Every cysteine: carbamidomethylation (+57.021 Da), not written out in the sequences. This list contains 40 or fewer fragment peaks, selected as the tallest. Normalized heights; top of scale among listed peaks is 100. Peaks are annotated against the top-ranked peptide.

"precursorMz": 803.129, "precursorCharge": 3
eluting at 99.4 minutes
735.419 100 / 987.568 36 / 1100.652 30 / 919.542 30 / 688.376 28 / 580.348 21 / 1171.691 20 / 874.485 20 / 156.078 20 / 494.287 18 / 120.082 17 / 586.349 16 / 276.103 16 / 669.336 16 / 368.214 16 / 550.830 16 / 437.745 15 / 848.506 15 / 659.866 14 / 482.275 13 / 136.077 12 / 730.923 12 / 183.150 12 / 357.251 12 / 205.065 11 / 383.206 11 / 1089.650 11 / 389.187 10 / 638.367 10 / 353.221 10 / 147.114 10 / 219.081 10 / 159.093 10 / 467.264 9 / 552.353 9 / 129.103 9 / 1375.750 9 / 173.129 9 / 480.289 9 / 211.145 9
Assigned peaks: 156.08 [y1+ +H], 383.21 [y3+ +NL], 482.28 [y4+ +V], 638.37 [y6+ +GV], 735.42 [y7+ +P], 368.21 [y7++], 848.51 [y8+ +L], 919.54 [y9+ +A], 1089.65 [y11+ +GI], 211.15 [b2+ +PL], 874.49 [b8+], 437.75 [b8++], 987.57 [b9+ +L], 494.29 [b9++], 1100.65 [b10+ +L], 550.83 [b10++], 1171.69 [b11+ +A], 586.35 [b11++], 659.87 [b12++ +M(+15.99)], 1375.75 [b13+ +G], 688.38 [b13++], 183.15 [a2+], 205.07 [internal M(+15.99)G], 219.08 [internal AM(+15.99)], 276.10 [internal AM(+15.99)G], 353.22 [internal PGVV], 389.19 [internal LAM(+15.99)G], 467.26 [internal PGVVN], 580.35 [internal PGVVNL]
Peptide call: PLLDHLNALLAM(+15.99)GIALPGVVNLH
Certainty: firm
Lower-ranked matches: none close
Modifications: oxidation on M12; Molecular formula: C110H183N29O29S; Bond coverage: 14 of 22; Source protein: BPI fold-containing family B member 2 (BPIFB2, Q8N4F0); Position in protein: 413-435; Organism: Homo sapiens

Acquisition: Sample species: Homo sapiens. The method of fragmentation was HCD.